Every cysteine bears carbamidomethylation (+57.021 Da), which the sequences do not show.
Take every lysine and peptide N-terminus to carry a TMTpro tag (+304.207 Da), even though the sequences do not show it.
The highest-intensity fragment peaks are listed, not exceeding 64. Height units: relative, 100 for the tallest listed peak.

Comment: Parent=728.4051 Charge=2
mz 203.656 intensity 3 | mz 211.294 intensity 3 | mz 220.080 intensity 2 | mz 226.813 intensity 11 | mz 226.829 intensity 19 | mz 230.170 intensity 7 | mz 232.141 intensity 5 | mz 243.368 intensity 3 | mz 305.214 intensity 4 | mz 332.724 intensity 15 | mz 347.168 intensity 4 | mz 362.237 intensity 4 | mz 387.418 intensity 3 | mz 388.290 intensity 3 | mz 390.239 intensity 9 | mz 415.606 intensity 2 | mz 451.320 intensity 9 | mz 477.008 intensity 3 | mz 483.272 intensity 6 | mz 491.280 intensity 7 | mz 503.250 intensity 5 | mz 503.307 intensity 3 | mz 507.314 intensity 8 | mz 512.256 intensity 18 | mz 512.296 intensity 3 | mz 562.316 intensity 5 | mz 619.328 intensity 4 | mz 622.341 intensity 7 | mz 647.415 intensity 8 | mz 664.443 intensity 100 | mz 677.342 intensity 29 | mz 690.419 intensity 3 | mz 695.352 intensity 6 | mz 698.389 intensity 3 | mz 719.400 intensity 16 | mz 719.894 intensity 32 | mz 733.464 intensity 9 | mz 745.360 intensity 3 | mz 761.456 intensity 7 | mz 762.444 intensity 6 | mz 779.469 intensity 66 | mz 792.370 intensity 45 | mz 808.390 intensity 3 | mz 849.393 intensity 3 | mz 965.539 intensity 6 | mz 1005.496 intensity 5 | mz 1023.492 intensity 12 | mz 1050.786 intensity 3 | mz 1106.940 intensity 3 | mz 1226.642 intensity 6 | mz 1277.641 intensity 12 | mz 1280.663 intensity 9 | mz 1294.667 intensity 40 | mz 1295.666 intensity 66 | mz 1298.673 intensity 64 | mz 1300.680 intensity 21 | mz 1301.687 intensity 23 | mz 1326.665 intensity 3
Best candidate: GEADN[+0.9840]GRK
Conf.: very strong
Runners-up: n/a
Modified residues: deamidation on N5 | Elemental formula: C48[13C]14H104N14[15N]4O21 | Error: -1.2 ppm | Observed mass: 1454.796 Da | Stretches of unproven order: none
Fragment annotation:
whole tag 305.214
b1 362.237
y4++ 390.239
y1 451.320
y6++ 483.272
b2 491.280
b7++ 503.250
b3 562.316
y3-NH3 647.415
y3 664.443
b4 677.342
precursor-H2O++ 719.400
precursor-NH3++ 719.894
y4-H2O 761.456
y4-NH3 762.444
y4 779.469
b5 792.370
b6 849.393
y6 965.539
b7 1005.496

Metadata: Proteins were proteolysed with trypsin. The measurements were made on Orbitrap Fusion Lumos.